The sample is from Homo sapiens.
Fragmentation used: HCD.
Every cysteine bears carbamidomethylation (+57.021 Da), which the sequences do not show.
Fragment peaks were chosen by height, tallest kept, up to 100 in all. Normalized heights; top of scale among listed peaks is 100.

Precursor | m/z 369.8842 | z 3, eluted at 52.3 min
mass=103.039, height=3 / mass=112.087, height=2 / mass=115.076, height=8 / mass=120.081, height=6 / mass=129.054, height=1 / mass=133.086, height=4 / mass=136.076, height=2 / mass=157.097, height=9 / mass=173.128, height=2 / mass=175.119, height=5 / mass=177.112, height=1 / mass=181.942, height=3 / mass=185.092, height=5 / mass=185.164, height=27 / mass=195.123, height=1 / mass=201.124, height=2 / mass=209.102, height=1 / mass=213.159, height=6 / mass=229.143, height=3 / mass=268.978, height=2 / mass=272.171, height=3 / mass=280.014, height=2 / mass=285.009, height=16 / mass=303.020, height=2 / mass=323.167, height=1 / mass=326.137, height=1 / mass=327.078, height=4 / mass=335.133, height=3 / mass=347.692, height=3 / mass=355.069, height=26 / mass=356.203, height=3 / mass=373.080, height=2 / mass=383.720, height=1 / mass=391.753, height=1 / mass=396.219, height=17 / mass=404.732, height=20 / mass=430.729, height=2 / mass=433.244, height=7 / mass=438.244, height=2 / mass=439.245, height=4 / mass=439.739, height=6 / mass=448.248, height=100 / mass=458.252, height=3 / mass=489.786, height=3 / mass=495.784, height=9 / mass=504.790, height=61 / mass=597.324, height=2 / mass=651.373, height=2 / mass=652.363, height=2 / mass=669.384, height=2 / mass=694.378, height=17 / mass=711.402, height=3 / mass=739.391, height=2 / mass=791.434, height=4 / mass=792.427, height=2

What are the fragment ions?
y1	175.119
y2	272.171
y3	458.252
y5	711.402
y5 2+	356.203
y6 2+	404.732
y7 2+	448.248
y8 2+	504.790
b2	213.159
y4-NH3	597.324
y5-NH3	694.378
y5-NH3 2+	347.692
y6-NH3	791.434
y6-NH3 2+	396.219
y7-H2O 2+	439.245
y7-NH3 2+	439.739
y8-H2O 2+	495.784
a2	185.164
int. SP-CO	157.097
int. LS-CO	173.128
int. SP	185.092
int. LS	201.124
int. SPPR	438.244
immonium R-NH3	112.087

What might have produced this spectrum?
  VLSPPRWPR - 99%